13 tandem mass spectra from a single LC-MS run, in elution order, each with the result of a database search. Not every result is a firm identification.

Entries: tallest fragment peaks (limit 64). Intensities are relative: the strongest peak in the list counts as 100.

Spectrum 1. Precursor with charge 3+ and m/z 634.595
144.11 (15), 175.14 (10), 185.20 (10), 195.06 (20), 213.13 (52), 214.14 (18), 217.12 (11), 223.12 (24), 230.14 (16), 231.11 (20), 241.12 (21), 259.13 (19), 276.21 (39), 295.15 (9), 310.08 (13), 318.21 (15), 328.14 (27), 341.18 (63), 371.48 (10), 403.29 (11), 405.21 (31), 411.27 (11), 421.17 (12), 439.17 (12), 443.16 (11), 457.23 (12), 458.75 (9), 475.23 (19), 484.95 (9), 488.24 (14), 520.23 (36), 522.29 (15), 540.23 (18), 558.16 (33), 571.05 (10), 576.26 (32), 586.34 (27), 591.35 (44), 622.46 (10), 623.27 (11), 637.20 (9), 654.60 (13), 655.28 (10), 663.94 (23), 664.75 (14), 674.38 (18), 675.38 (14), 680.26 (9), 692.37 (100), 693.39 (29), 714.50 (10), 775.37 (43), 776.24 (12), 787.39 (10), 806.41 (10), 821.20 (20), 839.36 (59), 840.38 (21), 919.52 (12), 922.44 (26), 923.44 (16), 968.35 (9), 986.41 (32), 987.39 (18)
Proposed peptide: (+42.01)-ESSETPDQFM(+15.99)TADETR (85%); alternatively another sequence or form (15%)
Theoretical neutral mass: 1900.7633 Da
Intensity explained: 52%
Organism: Homo sapiens
Neutral mass: 1900.763 Da
Interpreted peaks:
144.11,a1
175.14,y1
231.11,a2
241.12,b2-H2O
259.13,b2
276.21,y2
318.21,a3
328.14,b3-H2O
405.21,y3
457.23,b4-H2O
458.75,b8(2+)
475.23,b4
520.23,y4
558.16,y9(2+) or b5-H2O
576.26,b5
591.35,y5
663.94,y11(2+)
674.38,y6-H2O
692.37,y6
693.39,y6 13C
714.50,y12(2+)
839.36,y7
840.38,y7 13C
986.41,y8
987.39,y8 13C

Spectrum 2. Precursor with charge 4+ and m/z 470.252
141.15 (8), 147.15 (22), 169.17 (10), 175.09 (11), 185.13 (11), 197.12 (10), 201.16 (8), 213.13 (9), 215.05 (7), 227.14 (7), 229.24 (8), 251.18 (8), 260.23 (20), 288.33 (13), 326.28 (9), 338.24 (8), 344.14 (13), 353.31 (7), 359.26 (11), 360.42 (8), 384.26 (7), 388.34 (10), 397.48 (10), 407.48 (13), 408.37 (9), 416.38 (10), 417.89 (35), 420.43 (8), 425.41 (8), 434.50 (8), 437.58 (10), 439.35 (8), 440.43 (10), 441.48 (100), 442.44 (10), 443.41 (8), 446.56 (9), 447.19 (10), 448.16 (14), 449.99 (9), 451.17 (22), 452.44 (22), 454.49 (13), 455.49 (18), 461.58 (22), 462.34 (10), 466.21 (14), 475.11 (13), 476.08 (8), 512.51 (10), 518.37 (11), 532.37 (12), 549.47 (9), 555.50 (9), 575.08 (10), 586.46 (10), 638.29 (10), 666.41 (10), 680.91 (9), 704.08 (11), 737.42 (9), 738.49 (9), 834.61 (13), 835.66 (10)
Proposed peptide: (+42.01)-DGELHIAEHPAGHLVLK (85%); alternatively another sequence or form (15%)
Theoretical neutral mass: 1876.9795 Da
Intensity explained: 24%
Organism: Homo sapiens
Neutral mass: 1876.979 Da
Interpreted peaks:
147.15,y1
197.12,b2-H2O
215.05,b2
229.24,b4(2+)
260.23,y2
344.14,b3
359.26,y3
417.89,y8(2+)
454.49,b8(2+)
586.46,y11(2+)
666.41,y6
704.08,b13(2+)
737.42,y7
834.61,y8

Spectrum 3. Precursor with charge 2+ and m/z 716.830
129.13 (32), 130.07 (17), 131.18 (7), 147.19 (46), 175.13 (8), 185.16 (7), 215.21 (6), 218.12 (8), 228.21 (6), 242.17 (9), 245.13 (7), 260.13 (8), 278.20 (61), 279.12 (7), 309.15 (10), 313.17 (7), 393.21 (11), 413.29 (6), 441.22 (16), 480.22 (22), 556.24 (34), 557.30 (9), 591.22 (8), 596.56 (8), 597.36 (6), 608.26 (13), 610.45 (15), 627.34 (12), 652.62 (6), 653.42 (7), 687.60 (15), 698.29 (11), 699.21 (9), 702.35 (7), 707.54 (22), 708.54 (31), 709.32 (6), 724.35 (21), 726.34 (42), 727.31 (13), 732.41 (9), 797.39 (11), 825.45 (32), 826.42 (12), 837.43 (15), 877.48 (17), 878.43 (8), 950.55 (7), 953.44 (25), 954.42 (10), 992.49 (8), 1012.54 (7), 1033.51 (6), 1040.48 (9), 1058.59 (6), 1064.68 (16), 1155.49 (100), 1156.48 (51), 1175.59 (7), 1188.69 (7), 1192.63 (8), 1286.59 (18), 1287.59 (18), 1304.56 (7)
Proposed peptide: RFDDAVVQSDMK with a sodium ion in place of a proton (+21.982 Da); the site is not settled (90%)
Neutral mass: 1431.645 Da
Interpreted peaks:
129.13,a1
147.19,y1
260.13,y2-H2O
278.20,y2
393.21,y3
441.22,b3
480.22,y4
556.24,b4
557.30,b4 13C
591.22,y5-NH3
608.26,y5
627.34,b5
726.34,b6
727.31,b6 13C
797.39,a7
825.45,b7
826.42,b7 13C
877.48,y8
878.43,y8 13C
953.44,b8
954.42,b8 13C
992.49,y9
1012.54,a9
1040.48,b9
1155.49,b10
1156.48,b10 13C
1286.59,b11
1287.59,b11 13C

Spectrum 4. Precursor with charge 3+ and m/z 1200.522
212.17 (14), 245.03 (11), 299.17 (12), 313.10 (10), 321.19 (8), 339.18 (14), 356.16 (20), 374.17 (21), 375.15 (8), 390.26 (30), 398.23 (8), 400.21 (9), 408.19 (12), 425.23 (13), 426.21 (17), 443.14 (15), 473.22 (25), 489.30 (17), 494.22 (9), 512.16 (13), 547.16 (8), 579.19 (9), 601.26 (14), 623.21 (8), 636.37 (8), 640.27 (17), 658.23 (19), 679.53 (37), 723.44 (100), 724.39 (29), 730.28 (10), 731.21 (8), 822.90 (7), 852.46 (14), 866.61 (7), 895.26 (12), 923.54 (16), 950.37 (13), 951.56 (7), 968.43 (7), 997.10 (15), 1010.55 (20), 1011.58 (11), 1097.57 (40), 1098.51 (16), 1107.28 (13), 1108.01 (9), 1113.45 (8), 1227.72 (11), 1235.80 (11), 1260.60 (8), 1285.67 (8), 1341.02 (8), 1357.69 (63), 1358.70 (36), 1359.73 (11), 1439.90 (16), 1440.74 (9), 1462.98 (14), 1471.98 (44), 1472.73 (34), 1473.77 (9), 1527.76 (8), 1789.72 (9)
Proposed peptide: (+26.02)-QGSGSSQPM(+15.99)EVQEGYGFGSGDDPYSSAEPHVSGVK (90%)
Theoretical neutral mass: 3598.5431 Da
Intensity explained: 70%
Organism: Homo sapiens
Neutral mass: 3598.544 Da
Interpreted peaks:
212.17,b2
299.17,b3
339.18,b4-NH3
356.16,b4
390.26,y4
425.23,b5-H2O
426.21,b5-NH3
443.14,b5
489.30,y5
512.16,b6-H2O
640.27,b7-H2O
658.23,b7
679.53,y13(2+)
723.44,y7
724.39,y7 13C
822.90,y16(2+)
852.46,y8
866.61,y17(2+)
895.26,y18(2+)
923.54,y9
968.43,y19(2+)
997.10,y20(2+)
1010.55,y10
1011.58,y10 13C
1097.57,y11
1098.51,y11 13C
1107.28,y22(2+)
1235.80,y24(2+)
1260.60,y12
1357.69,y13
1358.70,y13 13C
1471.98,y28(2+)
1472.73,y14
1473.77,y14 13C

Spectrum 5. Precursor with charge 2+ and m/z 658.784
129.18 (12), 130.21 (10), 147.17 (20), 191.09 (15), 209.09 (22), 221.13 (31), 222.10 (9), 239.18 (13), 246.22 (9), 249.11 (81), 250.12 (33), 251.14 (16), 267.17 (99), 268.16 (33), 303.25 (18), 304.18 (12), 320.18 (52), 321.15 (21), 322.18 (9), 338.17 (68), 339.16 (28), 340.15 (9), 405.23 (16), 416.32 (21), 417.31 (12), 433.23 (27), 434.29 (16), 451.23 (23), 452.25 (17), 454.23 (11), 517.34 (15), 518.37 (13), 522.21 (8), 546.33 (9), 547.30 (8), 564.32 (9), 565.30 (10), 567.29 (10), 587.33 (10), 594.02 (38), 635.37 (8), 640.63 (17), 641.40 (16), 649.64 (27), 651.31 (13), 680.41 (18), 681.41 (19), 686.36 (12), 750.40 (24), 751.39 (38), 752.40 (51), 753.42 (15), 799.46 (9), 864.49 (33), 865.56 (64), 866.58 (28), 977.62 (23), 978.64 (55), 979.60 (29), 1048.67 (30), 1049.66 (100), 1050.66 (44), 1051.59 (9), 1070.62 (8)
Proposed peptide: EGMNIVEAM(+15.99)ER, carrying a sodium ion in place of a proton (+21.982 Da) at an undetermined site (40%); alternatively another sequence or form (60%)
Neutral mass: 1315.553 Da
Interpreted peaks:
191.09,b2-H2O
209.09,b2
304.18,y2
340.15,b3
433.23,y3-H2O
451.23,y3
454.23,b4
522.21,y4
567.29,b5
651.31,y5
750.40,y6
977.62,y8

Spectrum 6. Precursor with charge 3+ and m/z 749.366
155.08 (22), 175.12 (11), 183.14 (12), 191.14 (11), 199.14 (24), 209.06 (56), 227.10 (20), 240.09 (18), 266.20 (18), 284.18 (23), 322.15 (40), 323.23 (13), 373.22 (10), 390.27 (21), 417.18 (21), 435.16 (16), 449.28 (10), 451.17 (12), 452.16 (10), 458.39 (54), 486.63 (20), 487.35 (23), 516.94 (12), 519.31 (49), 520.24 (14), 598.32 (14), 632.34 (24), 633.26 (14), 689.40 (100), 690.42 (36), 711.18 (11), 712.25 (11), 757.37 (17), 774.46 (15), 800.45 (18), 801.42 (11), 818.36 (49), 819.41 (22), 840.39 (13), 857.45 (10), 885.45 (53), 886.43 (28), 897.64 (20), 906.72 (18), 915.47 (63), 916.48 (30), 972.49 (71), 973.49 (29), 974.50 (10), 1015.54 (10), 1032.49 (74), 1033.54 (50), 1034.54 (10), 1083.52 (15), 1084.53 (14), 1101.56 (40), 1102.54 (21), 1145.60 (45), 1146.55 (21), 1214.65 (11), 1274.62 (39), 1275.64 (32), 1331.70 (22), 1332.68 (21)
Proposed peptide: EGILGQHQFLEGPEGIENTR, carrying a sodium ion in place of a proton (+21.982 Da) at an undetermined site (90%)
Organism: Homo sapiens
Neutral mass: 2245.076 Da
Interpreted peaks:
175.12,y1
191.14,b2-H2O
209.06,b2
322.15,b3
373.22,y3-NH3
390.27,y3
417.18,b4-H2O
435.16,b4
458.39,y8(2+)
516.94,b9(2+)
519.31,y4
520.24,y4 13C
632.34,y5
689.40,y6
690.42,y6 13C
757.37,b7
800.45,y7-H2O
818.36,y7
819.41,y7 13C
857.45,a8
885.45,b8
886.43,b8 13C
906.72,y16(2+)
915.47,y8
916.48,y8 13C
972.49,y9
973.49,y9 13C
1015.54,b9-NH3
1032.49,b9
1033.54,b9 13C
1083.52,y10-H2O
1101.56,y10
1102.54,y10 13C
1145.60,b10
1146.55,b10 13C
1214.65,y11
1274.62,b11
1275.64,b11 13C
1331.70,b12
1332.68,b12 13C

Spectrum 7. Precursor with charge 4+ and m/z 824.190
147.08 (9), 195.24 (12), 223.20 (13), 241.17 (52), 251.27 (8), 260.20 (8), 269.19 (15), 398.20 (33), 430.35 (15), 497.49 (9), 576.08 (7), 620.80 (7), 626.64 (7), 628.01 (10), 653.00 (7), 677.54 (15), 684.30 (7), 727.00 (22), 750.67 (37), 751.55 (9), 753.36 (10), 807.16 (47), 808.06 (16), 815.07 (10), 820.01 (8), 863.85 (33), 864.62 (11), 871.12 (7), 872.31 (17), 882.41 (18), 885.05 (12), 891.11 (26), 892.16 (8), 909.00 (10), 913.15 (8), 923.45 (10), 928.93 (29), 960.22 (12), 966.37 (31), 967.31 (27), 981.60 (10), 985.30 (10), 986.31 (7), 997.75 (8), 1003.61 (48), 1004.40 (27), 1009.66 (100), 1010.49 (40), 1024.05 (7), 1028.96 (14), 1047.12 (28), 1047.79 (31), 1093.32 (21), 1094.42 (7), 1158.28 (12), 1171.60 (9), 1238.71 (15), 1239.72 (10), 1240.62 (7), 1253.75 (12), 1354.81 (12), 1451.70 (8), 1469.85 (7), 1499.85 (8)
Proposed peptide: (+42.01)-LLELLGHYQESGSVIIFVDKQEHADGLLK (55%); alternatively another sequence or form (45%)
Neutral mass: 3292.731 Da
Interpreted peaks:
147.08,y1
241.17,a2
251.27,b2-H2O
260.20,y2
269.19,b2
398.20,b3
430.35,y4
576.08,y15(3+)
750.67,y13(2+)
753.36,y7
807.16,y14(2+)
863.85,y15(2+)
882.41,y8
891.11,y24(3+)
913.15,y16(2+)
966.37,y26(3+)
981.60,b8
985.30,y18(2+)
1009.66,y27(3+)
1010.49,y9
1028.96,y19(2+)
1047.12,y28(3+)
1093.32,y20(2+)
1238.71,b10 or y22(2+)
1253.75,y11
1451.70,b13-H2O
1469.85,b13
1499.85,y13

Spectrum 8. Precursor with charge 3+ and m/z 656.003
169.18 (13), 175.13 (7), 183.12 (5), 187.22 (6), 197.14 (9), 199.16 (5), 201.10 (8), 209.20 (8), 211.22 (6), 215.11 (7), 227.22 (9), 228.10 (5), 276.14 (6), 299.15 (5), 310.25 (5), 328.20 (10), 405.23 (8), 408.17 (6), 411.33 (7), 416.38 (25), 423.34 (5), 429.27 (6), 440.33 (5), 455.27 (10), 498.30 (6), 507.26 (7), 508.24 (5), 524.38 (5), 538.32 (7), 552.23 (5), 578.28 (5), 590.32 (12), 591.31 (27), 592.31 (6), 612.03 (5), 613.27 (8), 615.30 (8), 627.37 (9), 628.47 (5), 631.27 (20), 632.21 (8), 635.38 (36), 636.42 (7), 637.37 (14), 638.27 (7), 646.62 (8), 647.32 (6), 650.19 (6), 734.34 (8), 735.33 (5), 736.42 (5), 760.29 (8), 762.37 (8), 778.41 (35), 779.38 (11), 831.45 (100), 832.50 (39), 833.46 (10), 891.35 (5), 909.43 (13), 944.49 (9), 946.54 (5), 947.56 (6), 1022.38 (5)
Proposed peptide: (+42.01)-LAM(+15.99)QEFMILPVGAANFR (70%); alternatively another sequence or form (30%)
Neutral mass: 1964.987 Da
Interpreted peaks:
175.13,y1
199.16,a2
209.20,b2-H2O
227.22,b2
416.38,y8(2+)
455.27,b7(2+)
507.26,y4
578.28,y5
613.27,b5-H2O
631.27,b5
632.21,b5 13C
635.38,y6
636.42,y6 13C
734.34,y7
760.29,b6-H2O
778.41,b6
779.38,b6 13C
831.45,y8
832.50,y8 13C
909.43,b7
944.49,y9

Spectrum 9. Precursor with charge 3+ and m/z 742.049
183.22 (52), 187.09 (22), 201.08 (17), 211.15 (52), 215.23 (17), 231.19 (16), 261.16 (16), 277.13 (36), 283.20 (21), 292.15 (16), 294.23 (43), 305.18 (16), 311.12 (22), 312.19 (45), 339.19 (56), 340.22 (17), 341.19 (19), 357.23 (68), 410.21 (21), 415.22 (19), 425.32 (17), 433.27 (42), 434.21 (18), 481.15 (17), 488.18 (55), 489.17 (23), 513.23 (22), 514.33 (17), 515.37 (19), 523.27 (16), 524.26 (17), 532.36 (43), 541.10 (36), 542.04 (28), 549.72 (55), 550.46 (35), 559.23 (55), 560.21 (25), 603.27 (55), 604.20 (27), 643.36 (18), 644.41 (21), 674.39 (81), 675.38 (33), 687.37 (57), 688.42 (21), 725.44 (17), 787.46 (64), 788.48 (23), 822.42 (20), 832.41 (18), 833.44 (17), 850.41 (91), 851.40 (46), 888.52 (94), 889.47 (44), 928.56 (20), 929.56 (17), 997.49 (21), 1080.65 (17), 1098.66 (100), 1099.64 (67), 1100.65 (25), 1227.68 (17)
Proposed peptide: (+26.02)-VSQM(+15.99)AQYFEPLTLAAVGAASK (80%); alternatively another sequence or form (20%)
Neutral mass: 2223.125 Da
Interpreted peaks:
305.18,y3
341.19,b3
415.22,y5-H2O
433.27,y5
488.18,b4
489.17,b4 13C
515.37,y6-NH3
532.36,y6
549.72,y12(2+)
559.23,b5
560.21,b5 13C
603.27,y7
604.20,y7 13C
674.39,y8
675.38,y8 13C
687.37,b6
688.42,b6 13C
787.46,y9
788.48,y9 13C
822.42,a7
832.41,b7-H2O
850.41,b7
851.40,b7 13C
888.52,y10
889.47,y10 13C
997.49,b8
1080.65,y12-H2O
1098.66,y12
1099.64,y12 13C
1227.68,y13

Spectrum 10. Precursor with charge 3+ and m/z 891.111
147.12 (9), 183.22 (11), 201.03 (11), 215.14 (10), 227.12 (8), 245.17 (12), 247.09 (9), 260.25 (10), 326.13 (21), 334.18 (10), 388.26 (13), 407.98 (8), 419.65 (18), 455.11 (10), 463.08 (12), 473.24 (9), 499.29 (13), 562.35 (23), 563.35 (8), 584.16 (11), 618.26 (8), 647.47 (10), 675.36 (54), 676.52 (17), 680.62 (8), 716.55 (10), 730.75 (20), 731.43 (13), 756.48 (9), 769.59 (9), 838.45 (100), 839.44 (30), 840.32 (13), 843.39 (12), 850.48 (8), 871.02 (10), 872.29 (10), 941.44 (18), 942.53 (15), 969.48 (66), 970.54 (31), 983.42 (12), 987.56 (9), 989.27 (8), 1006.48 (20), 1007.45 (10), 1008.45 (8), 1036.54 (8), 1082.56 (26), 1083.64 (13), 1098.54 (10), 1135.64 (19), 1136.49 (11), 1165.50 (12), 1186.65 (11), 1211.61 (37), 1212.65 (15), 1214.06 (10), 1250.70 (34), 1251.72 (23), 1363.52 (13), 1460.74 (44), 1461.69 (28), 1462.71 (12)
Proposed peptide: (+26.02)-HGLEVIYMIEPIDEYC(+125.05)VQQLK (70%); alternatively another sequence or form (30%)
Neutral mass: 2670.311 Da
Interpreted peaks:
147.12,y1
260.25,y2
334.18,b3
388.26,y3
419.65,b7(2+)
499.29,y4-NH3
562.35,b5
563.35,b5 13C
675.36,b6
676.52,b6 13C
730.75,y11(2+)
838.45,b7
839.44,b7 13C
843.39,y6
969.48,b8
970.54,b8 13C
1006.48,y7
1007.45,y7 13C
1082.56,b9
1083.64,b9 13C
1135.64,y8
1136.49,y8 13C
1211.61,b10
1212.65,b10 13C
1250.70,y9
1251.72,y9 13C
1363.52,y10
1460.74,y11
1461.69,y11 13C

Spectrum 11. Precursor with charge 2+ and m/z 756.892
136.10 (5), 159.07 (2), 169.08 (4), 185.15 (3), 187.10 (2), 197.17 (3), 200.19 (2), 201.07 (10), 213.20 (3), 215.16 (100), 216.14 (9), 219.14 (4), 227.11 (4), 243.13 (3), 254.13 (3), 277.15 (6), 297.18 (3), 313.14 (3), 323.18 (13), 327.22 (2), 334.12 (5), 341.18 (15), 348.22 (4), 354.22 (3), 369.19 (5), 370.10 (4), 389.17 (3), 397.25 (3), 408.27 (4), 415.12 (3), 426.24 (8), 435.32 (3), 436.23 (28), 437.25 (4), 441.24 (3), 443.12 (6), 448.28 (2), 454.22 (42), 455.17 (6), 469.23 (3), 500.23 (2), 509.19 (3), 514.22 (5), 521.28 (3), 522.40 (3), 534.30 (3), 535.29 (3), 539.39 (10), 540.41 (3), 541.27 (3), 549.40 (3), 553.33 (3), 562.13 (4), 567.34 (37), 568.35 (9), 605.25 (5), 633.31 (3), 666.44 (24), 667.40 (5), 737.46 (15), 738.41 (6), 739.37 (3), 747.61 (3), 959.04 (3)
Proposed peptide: (+26.02)-LGGSLIVAFEGC(+125.05)PV (90%)
Theoretical neutral mass: 1511.7694 Da
Intensity explained: 69%
Organism: Homo sapiens
Neutral mass: 1511.769 Da
Interpreted peaks:
169.08,a2
215.16,y2
254.13,b3
313.14,a4
323.18,b4-H2O
341.18,b4
426.24,a5
436.23,b5-H2O
443.12,y3
454.22,b5
455.17,b5 13C
500.23,y4
539.39,a6
549.40,b6-H2O
567.34,b6
568.35,b6 13C
666.44,b7
667.40,b7 13C
737.46,b8
738.41,b8 13C

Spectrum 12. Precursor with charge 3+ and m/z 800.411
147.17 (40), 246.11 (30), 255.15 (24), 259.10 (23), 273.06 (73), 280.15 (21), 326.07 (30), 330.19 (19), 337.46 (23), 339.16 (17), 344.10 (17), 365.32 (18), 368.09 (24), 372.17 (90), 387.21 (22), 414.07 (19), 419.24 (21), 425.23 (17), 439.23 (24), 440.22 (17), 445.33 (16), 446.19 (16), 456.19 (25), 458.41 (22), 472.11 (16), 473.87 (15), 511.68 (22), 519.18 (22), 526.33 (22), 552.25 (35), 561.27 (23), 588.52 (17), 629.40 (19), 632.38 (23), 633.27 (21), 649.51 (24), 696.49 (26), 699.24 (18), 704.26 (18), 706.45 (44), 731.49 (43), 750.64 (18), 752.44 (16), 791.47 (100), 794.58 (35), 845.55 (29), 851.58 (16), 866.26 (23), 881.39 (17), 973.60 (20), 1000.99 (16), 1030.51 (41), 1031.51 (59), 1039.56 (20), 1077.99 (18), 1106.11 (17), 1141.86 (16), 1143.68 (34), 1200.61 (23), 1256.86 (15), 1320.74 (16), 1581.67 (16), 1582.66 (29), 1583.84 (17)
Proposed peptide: (+42.01)-DDVFLSVPC(+125.05)ILGQNGISDLVK (80%); alternatively another sequence or form (20%)
Neutral mass: 2398.211 Da
Interpreted peaks:
147.17,y1
246.11,y2
255.15,b2-H2O
273.06,b2
344.10,a3
372.17,b3
458.41,b8(2+)
519.18,b4
561.27,y5
632.38,b5
731.49,y7
791.47,y14(2+)
794.58,precursor-H2O(3+)
845.55,y8
973.60,y9
1030.51,y10
1077.99,b19(2+)
1143.68,y11
1256.86,y12

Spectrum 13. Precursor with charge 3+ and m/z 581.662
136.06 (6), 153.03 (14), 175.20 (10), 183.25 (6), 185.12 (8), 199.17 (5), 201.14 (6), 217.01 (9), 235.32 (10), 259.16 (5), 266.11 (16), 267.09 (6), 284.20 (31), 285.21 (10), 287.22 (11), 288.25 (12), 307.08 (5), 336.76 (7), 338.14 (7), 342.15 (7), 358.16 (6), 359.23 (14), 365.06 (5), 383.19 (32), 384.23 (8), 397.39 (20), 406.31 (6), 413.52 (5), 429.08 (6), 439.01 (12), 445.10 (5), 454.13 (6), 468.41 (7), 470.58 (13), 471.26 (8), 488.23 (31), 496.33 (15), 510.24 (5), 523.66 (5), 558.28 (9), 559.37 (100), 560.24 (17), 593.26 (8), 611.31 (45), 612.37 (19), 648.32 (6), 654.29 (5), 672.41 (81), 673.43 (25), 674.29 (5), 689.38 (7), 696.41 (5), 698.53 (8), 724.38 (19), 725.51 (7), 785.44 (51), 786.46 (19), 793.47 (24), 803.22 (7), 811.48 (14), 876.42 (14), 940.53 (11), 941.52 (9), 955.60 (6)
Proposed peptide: (+42.01)-IQVIDISM(+15.99)ILAEAIR (85%); alternatively another sequence or form (15%)
Theoretical neutral mass: 1741.9648 Da
Intensity explained: 69%
Neutral mass: 1741.964 Da
Interpreted peaks:
175.20,y1
266.11,b2-H2O
284.20,b2
288.25,y2
336.76,y6(2+)
359.23,y3
383.19,b3
397.39,b7-H2O(2+)
406.31,b7(2+)
488.23,y4
496.33,b4
510.24,y9(2+)
559.37,y5
560.24,y5 13C
593.26,b5-H2O or b10(2+)
611.31,b5
612.37,b5 13C
672.41,y6
673.43,y6 13C
696.41,a6
724.38,b6
725.51,b6 13C
785.44,y7
786.46,y7 13C
793.47,b7-H2O
811.48,b7

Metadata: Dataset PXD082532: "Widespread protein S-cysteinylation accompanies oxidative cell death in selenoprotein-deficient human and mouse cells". Organisms in this study: Homo sapiens and Mus musculus. The study asks whether disrupting selenocysteine metabolism upstream of GPX4 drives oxidative cell death, measuring protein S-cysteinylation. PSTK-knockout human HT-1080 cells and Txnrd1-knockout mouse Pfa1 cells were treated with or without buthionine sulfoximine to deplete glutathione, in the presence of liproxstatin-1, and cysteinylated, NEM-capped and unmodified cysteines were quantified in the same run. The sample: extract: in-gel tryptic digest. The digestion used trypsin. MS/MS on Orbitrap Fusion Lumos, fragmentation by HCD. The fragment scans are low resolution (about ±0.5 m/z).